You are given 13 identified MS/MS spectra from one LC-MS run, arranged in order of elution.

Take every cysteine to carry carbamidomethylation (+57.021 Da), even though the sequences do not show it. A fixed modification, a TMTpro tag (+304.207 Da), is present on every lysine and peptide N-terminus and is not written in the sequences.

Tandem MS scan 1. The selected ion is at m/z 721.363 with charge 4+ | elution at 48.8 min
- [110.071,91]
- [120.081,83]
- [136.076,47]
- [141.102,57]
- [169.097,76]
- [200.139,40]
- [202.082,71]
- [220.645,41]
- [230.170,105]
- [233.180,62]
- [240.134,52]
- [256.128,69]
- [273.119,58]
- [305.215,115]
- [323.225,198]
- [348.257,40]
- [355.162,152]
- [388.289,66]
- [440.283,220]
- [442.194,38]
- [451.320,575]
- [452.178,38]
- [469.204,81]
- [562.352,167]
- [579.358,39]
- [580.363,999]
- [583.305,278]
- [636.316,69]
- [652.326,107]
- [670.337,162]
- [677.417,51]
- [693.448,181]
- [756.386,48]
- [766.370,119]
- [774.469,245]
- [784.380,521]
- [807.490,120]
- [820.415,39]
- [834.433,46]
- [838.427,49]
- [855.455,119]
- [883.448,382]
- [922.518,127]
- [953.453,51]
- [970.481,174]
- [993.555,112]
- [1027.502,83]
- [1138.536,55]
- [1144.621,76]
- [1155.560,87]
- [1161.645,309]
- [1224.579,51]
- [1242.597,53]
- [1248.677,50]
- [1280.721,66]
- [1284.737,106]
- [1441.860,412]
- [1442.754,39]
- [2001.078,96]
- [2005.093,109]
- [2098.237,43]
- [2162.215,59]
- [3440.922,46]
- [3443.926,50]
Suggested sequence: YDSNVSGQSSFGTSPAADNIEK, probability 0.99
Protein match: OCIA domain-containing protein 1 (Ociad1, Q5XIG4)
Taxon: Rattus norvegicus
Interpreted peaks:
120.081,imm F
136.076,imm Y
141.102,internal-PA-CO
169.097,internal-PA
202.082,internal-SN
240.134,internal-PAA
256.128,internal-SPA
273.119,internal-SGQ
305.215,cleaved tag
355.162,internal-PAAD
440.283,a1
451.320,y1
469.204,internal-PAADN
562.352,y2-H2O
580.363,y2
583.305,b2
652.326,b3-H2O
670.337,b3
693.448,y3
756.386,a4
766.370,b4-H2O
784.380,b4
807.490,y4
855.455,a5
883.448,b5
922.518,y5
953.453,b6-NH3
970.481,b6
993.555,y6
1027.502,b7
1138.536,b8-NH3
1144.621,y8-NH3
1155.560,b8
1161.645,y8
1224.579,b9-H2O
1242.597,b9
1248.677,y9

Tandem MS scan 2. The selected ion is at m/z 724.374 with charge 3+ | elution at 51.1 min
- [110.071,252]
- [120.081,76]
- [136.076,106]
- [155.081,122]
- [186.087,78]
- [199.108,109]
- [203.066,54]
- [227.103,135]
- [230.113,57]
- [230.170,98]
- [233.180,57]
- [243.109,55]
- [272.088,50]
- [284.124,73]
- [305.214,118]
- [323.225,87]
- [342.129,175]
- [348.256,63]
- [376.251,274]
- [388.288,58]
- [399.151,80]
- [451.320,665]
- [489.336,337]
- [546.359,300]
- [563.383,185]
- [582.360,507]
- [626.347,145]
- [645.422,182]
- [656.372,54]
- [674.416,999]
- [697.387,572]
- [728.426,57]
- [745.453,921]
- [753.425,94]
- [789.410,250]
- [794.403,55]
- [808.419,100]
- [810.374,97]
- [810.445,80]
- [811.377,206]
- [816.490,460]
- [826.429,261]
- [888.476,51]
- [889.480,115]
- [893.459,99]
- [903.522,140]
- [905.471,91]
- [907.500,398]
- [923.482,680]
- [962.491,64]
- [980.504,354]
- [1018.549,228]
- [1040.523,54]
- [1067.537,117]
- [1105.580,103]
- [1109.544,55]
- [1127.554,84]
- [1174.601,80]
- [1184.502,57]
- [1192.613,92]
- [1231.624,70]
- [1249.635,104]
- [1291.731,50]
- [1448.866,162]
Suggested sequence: IEDSSGFSHPGPPPLSSR, probability 0.90
Interpreted peaks:
110.071,imm H
120.081,imm F
305.214,cleaved tag
656.372,y6
753.425,y7
810.445,y8
893.459,b6
907.500,y9
1040.523,b7
1109.544,b8-H2O
1127.554,b8

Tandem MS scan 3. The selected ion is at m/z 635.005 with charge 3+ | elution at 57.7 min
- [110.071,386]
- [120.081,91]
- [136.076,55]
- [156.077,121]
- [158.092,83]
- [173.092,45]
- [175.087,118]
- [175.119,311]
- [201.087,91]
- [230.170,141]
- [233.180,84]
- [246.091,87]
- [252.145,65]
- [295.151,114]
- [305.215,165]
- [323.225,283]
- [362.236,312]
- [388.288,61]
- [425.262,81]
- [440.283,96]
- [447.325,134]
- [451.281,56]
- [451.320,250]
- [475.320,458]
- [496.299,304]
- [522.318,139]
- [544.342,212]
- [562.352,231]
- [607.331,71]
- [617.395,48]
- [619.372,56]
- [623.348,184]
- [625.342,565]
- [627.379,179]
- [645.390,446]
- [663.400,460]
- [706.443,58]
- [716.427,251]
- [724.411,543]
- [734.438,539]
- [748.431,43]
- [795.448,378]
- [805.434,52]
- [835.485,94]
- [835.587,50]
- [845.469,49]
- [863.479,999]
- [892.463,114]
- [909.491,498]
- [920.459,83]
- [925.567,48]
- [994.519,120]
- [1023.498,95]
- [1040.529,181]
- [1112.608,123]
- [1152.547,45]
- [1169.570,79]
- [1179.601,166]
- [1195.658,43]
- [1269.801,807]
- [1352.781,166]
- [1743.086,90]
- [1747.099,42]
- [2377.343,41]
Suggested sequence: GLSTAEMNAVEAIHR, probability 0.99
Interpreted peaks:
110.071,imm H
158.092,y1-NH3
173.092,internal-TA
175.119,y1
201.087,internal-AE
246.091,internal-MN
295.151,y2-NH3
305.215,cleaved tag
362.236,b1
425.262,y3
447.325,a2
475.320,b2
496.299,y4
544.342,b3-H2O
562.352,b3
607.331,y5-H2O
625.342,y5
645.390,b4-H2O
663.400,b4
706.443,a5
716.427,b5-H2O
724.411,y6
734.438,b5
795.448,y7
835.485,a6
845.469,b6-H2O
863.479,b6
892.463,y8-NH3
909.491,y8
994.519,b7
1023.498,y9-NH3
1040.529,y9
1152.547,y10-NH3
1169.570,y10
1179.601,b9

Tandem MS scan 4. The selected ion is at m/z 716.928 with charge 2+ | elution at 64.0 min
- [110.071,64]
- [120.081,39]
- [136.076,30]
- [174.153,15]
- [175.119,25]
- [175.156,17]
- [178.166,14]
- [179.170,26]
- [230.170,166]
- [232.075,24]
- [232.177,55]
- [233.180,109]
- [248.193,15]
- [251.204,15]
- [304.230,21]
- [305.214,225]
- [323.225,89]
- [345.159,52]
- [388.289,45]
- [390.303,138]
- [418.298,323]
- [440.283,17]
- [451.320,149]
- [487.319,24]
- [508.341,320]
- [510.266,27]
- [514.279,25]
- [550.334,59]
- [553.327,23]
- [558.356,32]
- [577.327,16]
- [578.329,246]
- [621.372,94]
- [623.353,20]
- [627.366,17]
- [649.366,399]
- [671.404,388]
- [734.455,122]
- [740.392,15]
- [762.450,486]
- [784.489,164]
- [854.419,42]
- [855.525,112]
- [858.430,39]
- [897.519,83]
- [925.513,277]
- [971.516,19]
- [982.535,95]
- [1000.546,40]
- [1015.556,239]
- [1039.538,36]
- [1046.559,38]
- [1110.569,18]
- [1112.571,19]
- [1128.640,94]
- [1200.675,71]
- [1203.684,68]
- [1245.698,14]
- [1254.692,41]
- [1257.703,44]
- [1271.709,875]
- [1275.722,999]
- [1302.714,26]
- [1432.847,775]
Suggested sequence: LCALYGK, probability 0.99
Protein match: Oxysterol-binding protein-related protein 1 (Osbpl1a, Q8K4M9)
Taxon: Rattus norvegicus
Interpreted peaks:
136.076,imm Y
232.075,internal-CA
305.214,cleaved tag
345.159,internal-CAL
390.303,a1
418.298,b1
451.320,y1
508.341,y2
550.334,a2
578.329,b2
621.372,a3
649.366,b3
671.404,y3
734.455,a4
762.450,b4
784.489,y4
855.525,y5
897.519,a5
925.513,b5
982.535,b6
1015.556,y6
1432.847,precursor

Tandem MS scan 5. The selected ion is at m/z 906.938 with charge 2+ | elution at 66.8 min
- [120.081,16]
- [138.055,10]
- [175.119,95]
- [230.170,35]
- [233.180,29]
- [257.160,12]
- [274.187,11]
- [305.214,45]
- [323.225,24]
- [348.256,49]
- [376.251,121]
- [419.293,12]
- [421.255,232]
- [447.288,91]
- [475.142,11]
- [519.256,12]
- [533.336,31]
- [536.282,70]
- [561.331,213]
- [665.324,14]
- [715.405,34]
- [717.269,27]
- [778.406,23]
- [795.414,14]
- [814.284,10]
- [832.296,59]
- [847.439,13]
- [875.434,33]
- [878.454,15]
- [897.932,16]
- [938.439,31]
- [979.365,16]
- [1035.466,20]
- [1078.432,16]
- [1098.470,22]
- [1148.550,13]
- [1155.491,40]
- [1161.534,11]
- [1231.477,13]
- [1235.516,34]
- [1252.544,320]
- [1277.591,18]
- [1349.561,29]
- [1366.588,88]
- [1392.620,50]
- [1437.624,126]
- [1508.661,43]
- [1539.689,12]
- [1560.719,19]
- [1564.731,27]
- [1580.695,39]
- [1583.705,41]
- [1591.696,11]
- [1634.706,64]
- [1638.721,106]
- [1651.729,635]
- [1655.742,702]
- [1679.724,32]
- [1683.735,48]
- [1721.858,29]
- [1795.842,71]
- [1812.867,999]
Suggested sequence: AANPGCCLEDFVR, probability 0.99
Interpreted peaks:
120.081,imm F
175.119,y1
257.160,y2-NH3
274.187,y2
305.214,cleaved tag
348.256,a1
376.251,b1
419.293,a2
421.255,y3
447.288,b2
475.142,internal-PGCC
519.256,y4-NH3
533.336,a3
536.282,y4
561.331,b3
665.324,y5
715.405,b5
717.269,internal-PGCCLE
778.406,y6
847.439,a6
875.434,b6
897.932,precursor-H2O++
938.439,y7
1035.466,b7
1098.470,y8
1148.550,b8
1155.491,y9
1235.516,y10-NH3
1252.544,y10
1277.591,b9
1349.561,y11-NH3
1366.588,y11
1392.620,b10
1437.624,y12
1539.689,b11
1812.867,precursor

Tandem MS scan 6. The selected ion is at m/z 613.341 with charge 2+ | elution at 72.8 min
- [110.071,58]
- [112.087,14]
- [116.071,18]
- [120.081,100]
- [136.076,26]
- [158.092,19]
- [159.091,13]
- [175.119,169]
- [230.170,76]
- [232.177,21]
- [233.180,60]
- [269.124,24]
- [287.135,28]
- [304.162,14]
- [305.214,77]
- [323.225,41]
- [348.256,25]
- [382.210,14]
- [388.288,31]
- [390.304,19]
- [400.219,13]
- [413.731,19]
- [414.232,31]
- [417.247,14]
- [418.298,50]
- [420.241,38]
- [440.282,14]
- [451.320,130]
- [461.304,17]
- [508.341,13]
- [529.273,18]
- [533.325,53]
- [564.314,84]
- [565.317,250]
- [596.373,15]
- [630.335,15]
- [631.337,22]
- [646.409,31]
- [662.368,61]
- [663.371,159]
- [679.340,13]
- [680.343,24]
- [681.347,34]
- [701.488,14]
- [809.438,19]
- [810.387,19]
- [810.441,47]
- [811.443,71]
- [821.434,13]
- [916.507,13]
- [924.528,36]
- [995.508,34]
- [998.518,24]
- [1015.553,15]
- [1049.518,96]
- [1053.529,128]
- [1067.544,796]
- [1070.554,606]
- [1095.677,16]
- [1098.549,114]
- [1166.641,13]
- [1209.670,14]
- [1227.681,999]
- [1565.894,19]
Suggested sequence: IEDFLER, probability 0.90
Interpreted peaks:
112.087,imm R-NH3
120.081,imm F
158.092,y1-NH3
175.119,y1
287.135,y2-NH3
304.162,y2
305.214,cleaved tag
390.304,a1
400.219,y3-NH3
417.247,y3
418.298,b1
564.314,y4
662.368,b3
679.340,y5
809.438,b4

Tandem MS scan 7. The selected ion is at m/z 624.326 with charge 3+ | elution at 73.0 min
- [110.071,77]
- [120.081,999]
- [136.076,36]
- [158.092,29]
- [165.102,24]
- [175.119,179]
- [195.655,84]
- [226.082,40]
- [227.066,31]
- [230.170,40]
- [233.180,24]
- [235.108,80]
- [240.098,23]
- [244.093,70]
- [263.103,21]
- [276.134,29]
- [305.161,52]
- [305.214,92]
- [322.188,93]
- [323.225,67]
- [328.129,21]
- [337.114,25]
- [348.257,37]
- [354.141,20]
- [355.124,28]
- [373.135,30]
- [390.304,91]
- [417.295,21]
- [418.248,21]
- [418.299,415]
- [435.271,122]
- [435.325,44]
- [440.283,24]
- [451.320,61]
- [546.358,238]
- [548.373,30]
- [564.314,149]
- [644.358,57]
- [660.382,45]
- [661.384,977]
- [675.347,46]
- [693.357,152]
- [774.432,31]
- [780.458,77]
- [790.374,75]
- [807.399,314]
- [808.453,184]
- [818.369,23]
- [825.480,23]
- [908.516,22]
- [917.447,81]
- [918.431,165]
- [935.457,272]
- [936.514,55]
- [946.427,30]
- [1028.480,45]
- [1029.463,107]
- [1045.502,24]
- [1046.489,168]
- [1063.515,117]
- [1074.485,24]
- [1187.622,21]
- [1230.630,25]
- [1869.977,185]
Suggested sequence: IQDFQQNEELFR, probability 0.99
Protein match: Phytanoyl-CoA dioxygenase, peroxisomal (Phyh, P57093)
Taxon: Rattus norvegicus
Interpreted peaks:
120.081,imm F
158.092,y1-NH3
175.119,y1
235.108,internal-DF-CO
244.093,internal-QD
263.103,internal-DF
276.134,internal-FQ
305.161,y2-NH3
305.214,cleaved tag
322.188,y2
355.124,internal-NEE-H2O
373.135,internal-NEE
390.304,a1
418.248,y3-NH3
418.299,b1
435.271,y3
546.358,b2
564.314,y4
644.358,b3-NH3
661.384,b3
675.347,y5-H2O
693.357,y5
780.458,a4
790.374,y6-NH3
807.399,y6
808.453,b4
908.516,a5
917.447,y7-H2O
918.431,y7-NH3
935.457,y7
936.514,b5
1045.502,y8-H2O
1046.489,y8-NH3
1063.515,y8

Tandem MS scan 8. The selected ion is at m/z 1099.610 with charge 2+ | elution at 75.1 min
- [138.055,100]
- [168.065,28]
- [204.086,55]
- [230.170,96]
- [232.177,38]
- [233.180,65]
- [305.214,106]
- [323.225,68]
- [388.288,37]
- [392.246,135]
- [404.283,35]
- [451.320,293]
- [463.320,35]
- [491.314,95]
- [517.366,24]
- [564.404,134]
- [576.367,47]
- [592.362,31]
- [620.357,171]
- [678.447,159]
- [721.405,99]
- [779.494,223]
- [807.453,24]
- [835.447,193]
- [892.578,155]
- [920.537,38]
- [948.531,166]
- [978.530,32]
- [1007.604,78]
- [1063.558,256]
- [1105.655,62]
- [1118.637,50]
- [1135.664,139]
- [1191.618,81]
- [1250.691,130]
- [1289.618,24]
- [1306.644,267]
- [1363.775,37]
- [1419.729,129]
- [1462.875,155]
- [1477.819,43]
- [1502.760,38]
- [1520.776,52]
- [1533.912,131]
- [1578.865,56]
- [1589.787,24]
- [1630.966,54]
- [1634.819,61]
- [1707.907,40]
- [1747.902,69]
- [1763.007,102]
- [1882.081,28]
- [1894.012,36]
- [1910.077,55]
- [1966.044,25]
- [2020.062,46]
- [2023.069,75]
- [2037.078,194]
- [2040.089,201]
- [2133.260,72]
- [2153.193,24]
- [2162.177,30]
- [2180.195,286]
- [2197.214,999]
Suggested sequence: SVETNIDQDITNLK, probability 0.99
Interpreted peaks:
305.214,cleaved tag
392.246,b1
451.320,y1
463.320,a2
491.314,b2
564.404,y2
592.362,a3
620.357,b3
678.447,y3
721.405,b4
779.494,y4
807.453,a5
835.447,b5
892.578,y5
920.537,a6
948.531,b6
1007.604,y6
1063.558,b7
1118.637,y7-NH3
1135.664,y7
1191.618,b8
1250.691,y8
1289.618,b9-NH3
1306.644,b9
1363.775,y9
1419.729,b10
1477.819,y10
1502.760,b11-H2O
1520.776,b11
1578.865,y11
1634.819,b12
1707.907,y12
1747.902,b13

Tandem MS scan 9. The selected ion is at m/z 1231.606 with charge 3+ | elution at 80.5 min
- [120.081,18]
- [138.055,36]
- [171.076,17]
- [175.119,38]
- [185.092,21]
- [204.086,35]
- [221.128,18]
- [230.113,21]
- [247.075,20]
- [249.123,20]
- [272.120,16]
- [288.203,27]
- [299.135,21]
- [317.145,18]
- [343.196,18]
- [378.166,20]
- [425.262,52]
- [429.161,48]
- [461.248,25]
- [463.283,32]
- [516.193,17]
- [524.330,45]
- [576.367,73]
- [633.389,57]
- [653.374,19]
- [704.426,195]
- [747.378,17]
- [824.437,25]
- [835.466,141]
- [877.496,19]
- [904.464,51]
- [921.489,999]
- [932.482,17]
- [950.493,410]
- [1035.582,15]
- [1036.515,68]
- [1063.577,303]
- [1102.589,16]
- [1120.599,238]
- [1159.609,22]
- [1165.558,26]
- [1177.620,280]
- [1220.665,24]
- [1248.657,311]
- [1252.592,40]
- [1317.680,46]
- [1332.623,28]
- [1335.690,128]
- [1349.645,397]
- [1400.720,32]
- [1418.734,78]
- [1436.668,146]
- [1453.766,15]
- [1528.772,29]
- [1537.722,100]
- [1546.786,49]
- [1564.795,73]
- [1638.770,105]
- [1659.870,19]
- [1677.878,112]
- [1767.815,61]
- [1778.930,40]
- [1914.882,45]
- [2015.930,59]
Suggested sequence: GTLGAMDLGGASTQITFETTSPSEDPGNEVHLR, probability 0.99
Interpreted peaks:
120.081,imm F
175.119,y1
185.092,internal-SP
221.128,internal-TF-CO
230.113,internal-TQ
247.075,internal-MD
249.123,internal-TF
288.203,y2
299.135,internal-STQ-H2O
317.145,internal-STQ
343.196,internal-TQI
378.166,internal-TFE
425.262,y3
429.161,internal-PSED
461.248,y8++
463.283,b2
524.330,y4
576.367,b3
633.389,b4
653.374,y5
704.426,b5
824.437,y7
835.466,b6
904.464,y8-NH3
921.489,y8
932.482,b7-H2O
950.493,b7
1035.582,a8
1036.515,y9
1063.577,b8
1102.589,b9-H2O
1120.599,b9
1159.609,b10-H2O
1165.558,y10
1177.620,b10
1220.665,a11
1248.657,b11
1252.592,y11
1317.680,b12-H2O
1332.623,y12-NH3
1335.690,b12
1349.645,y12
1418.734,b13-H2O
1436.668,y13
1537.722,y14
1546.786,b14-H2O
1564.795,b14
1638.770,y15
1659.870,b15-H2O
1677.878,b15
1767.815,y16
1778.930,b16
1914.882,y17
2015.930,y18

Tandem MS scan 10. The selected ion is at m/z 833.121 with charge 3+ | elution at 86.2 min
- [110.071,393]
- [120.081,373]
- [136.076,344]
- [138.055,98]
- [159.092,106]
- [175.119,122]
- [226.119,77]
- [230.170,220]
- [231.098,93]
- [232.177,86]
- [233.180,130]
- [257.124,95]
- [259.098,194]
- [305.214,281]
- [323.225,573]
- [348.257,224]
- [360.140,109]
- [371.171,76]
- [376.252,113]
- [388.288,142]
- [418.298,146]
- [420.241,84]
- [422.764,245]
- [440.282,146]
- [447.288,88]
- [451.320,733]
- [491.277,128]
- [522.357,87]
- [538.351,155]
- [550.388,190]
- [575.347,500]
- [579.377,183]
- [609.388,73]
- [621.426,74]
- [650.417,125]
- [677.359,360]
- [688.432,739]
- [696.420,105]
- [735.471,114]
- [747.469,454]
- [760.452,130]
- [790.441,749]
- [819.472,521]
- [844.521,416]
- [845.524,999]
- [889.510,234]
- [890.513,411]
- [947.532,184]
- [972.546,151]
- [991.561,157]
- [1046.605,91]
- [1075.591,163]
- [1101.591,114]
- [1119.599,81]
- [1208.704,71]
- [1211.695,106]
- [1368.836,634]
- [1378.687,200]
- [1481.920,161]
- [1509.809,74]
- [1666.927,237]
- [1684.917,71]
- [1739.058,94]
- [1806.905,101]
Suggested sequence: DAWLVTEEEYIPPAGAK, probability 0.99
Interpreted peaks:
136.076,imm Y
159.092,imm W
226.119,internal-PAG
305.214,cleaved tag
360.140,internal-TEE
420.241,b1
422.764,y6++
451.320,y1
491.277,b2
522.357,y2
579.377,y3
650.417,y4
677.359,b3
747.469,y5
790.441,b4
844.521,y6
889.510,b5
972.546,b6-H2O
1101.591,b7-H2O
1119.599,b7

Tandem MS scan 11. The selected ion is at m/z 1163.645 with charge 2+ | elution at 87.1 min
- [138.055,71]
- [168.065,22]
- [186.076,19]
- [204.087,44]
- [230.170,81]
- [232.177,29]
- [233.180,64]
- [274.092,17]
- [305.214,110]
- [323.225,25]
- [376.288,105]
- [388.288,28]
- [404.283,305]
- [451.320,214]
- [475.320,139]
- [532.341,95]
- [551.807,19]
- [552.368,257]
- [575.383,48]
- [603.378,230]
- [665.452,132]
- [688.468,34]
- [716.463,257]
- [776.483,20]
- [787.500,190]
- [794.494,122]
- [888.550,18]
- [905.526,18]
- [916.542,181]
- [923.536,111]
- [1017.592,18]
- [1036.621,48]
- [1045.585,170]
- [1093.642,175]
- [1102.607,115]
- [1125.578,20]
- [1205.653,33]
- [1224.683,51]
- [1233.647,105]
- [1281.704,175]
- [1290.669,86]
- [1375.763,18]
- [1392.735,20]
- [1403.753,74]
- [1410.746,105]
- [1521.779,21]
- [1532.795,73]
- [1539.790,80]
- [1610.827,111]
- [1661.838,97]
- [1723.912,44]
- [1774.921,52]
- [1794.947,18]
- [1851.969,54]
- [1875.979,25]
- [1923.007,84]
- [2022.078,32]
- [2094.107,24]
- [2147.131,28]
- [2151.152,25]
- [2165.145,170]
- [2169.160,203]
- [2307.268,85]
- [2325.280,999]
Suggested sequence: VAGALAEEGMGLEEITK, probability 0.99
Protein match: Triokinase/FMN cyclase (Tkfc, Q4KLZ6)
Taxon: Rattus norvegicus
Interpreted peaks:
305.214,cleaved tag
376.288,a1
404.283,b1
451.320,y1
475.320,b2
532.341,b3
552.368,y2
575.383,a4
603.378,b4
665.452,y3
688.468,a5
716.463,b5
776.483,y4-H2O
787.500,b6
794.494,y4
888.550,a7
905.526,y5-H2O
916.542,b7
923.536,y5
1017.592,a8
1036.621,y6
1045.585,b8
1093.642,y7
1102.607,b9
1205.653,a10
1224.683,y8
1233.647,b10
1281.704,y9
1290.669,b11
1375.763,a12
1392.735,y10-H2O
1403.753,b12
1410.746,y10
1521.779,y11-H2O
1532.795,b13
1539.790,y11
1610.827,y12
1661.838,b14
1723.912,y13
1774.921,b15
1794.947,y14
1851.969,y15
1875.979,b16
1923.007,y16

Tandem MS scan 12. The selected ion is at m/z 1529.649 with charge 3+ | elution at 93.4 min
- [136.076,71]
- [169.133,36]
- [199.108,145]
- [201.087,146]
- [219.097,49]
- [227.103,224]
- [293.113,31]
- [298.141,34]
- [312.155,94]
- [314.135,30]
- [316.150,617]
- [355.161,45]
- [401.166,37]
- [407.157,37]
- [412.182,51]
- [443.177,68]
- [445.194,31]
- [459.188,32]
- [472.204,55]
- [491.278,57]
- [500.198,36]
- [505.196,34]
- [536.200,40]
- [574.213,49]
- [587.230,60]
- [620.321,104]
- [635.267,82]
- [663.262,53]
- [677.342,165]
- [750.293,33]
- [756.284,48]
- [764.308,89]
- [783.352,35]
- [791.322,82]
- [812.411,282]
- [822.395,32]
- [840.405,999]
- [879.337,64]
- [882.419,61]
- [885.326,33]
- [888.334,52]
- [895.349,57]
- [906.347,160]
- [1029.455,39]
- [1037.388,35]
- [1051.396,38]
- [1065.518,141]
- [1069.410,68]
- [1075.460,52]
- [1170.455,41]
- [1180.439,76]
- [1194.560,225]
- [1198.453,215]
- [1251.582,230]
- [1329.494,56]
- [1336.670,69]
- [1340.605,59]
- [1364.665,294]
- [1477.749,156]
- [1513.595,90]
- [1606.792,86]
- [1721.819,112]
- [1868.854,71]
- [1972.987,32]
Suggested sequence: GEEGYPQEGILEDM(ox)PVDPSSEAYEMPSEEGYQDYEPEA, probability 0.85; something unlisted, probability 0.15
Protein match: Alpha-synuclein (Snca, P37377)
Taxon: Rattus norvegicus
Interpreted peaks:
136.076,imm Y
199.108,internal-EP-CO
201.087,y2-H2O
219.097,y2
227.103,internal-EP
293.113,internal-YE
298.141,y3-H2O
312.155,internal-PVD
314.135,internal-PSE
316.150,y3
355.161,internal-PQE
401.166,internal-PSSE
407.157,internal-YQD
412.182,internal-PQEG
443.177,internal-PSEE
445.194,y4
459.188,internal-DM(ox)PV
472.204,internal-PSSEA
491.278,b2
500.198,internal-PSEEG
505.196,internal-LEDM(ox)
536.200,internal-QDYE
620.321,b3
635.267,internal-PSSEAY
663.262,internal-PSEEGY
677.342,b4
812.411,a5
822.395,b5-H2O
840.405,b5
1065.518,b7
1194.560,b8
1251.582,b9
1336.670,a10
1364.665,b10
1477.749,b11
1513.595,y13
1606.792,b12
1721.819,b13
1868.854,b14

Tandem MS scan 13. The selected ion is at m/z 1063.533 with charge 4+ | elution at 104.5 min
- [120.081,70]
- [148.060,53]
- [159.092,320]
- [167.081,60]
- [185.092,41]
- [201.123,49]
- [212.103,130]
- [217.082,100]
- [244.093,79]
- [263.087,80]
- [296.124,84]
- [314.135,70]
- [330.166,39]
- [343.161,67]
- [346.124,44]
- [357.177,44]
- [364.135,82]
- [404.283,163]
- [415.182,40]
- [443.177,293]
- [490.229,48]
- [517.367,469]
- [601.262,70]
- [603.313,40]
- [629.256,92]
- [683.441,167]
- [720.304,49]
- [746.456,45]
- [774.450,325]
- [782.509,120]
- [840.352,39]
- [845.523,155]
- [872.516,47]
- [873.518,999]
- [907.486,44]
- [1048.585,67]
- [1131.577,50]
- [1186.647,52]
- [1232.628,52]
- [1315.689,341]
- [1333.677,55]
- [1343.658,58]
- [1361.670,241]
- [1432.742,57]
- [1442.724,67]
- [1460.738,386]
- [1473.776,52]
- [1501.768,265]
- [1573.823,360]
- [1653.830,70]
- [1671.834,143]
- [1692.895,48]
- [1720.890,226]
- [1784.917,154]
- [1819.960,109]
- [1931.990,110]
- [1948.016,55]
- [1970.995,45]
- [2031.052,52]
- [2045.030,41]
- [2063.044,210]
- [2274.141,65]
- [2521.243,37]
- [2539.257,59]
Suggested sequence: VLPCVPSEEWPNPPTLQEAGLSHTEVLFVQDLTDE, probability 0.90
Interpreted peaks:
120.081,imm F
148.060,y1
159.092,imm W
167.081,internal-PS-H2O
185.092,internal-PS
201.123,internal-LS
212.103,internal-PN
217.082,internal-SE
244.093,internal-QD
263.087,y2
296.124,internal-PSE-H2O
314.135,internal-PSE
330.166,internal-TEV
343.161,internal-VQD
346.124,y3-H2O
357.177,internal-QDL
364.135,y3
404.283,b1
443.177,internal-PSEE
490.229,internal-FVQD
517.367,b2
629.256,internal-PSEEW
720.304,y6
746.456,a4
774.450,b4
845.523,a5
873.518,b5
1186.647,b8
1315.689,b9
1473.776,a10
1501.768,b10
2521.243,y23-H2O
2539.257,y23

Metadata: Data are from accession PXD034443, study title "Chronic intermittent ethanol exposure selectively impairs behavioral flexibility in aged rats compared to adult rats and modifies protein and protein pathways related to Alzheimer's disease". The sample under study is from Rattus norvegicus. Experimental condition: material: hippocampus; time: aged (70 weeks old at start); tmt mix: ethanol gavage and water gavage rats; fraction: 20. The peptides come from proteins digested with trypsin. MS used: Q Exactive HF.